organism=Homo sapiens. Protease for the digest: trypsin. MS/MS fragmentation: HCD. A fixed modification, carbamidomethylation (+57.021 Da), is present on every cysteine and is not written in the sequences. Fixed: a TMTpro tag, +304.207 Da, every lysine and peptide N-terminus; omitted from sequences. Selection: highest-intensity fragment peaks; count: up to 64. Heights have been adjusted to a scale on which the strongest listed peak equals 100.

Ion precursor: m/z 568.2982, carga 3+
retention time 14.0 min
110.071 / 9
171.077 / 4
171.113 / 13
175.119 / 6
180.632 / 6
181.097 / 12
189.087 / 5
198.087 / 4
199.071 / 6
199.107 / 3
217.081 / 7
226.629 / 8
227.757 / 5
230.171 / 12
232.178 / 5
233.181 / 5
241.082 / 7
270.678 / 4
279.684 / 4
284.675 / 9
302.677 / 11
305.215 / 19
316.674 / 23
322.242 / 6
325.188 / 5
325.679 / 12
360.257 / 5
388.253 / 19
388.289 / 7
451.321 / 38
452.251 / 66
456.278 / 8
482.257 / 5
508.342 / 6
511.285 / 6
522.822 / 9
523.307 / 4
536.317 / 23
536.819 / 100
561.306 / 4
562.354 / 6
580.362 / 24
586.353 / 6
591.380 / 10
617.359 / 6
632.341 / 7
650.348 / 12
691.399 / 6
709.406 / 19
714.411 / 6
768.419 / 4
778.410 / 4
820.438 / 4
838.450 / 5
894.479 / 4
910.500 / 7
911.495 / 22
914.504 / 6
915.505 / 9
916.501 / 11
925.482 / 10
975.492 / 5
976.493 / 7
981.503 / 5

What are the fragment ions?
451.321	y1
580.362	y2
709.406	y3
838.450	y4
925.482	y5
452.251	b1
650.348	b3
778.410	b4
562.354	y2-H2O
691.399	y3-H2O
820.438	y4-H2O
586.353	b3-CH4SO
632.341	b3-H2O
714.411	b4-CH4SO
305.215	intact tag

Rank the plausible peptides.
M(ox)PTQSEEEK
Conf.: 99%
Other contenders: none

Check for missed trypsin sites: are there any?
No missed cleavages.

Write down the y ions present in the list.
y1, y2, y3, y4 and y5.

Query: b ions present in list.
b1, b3 and b4.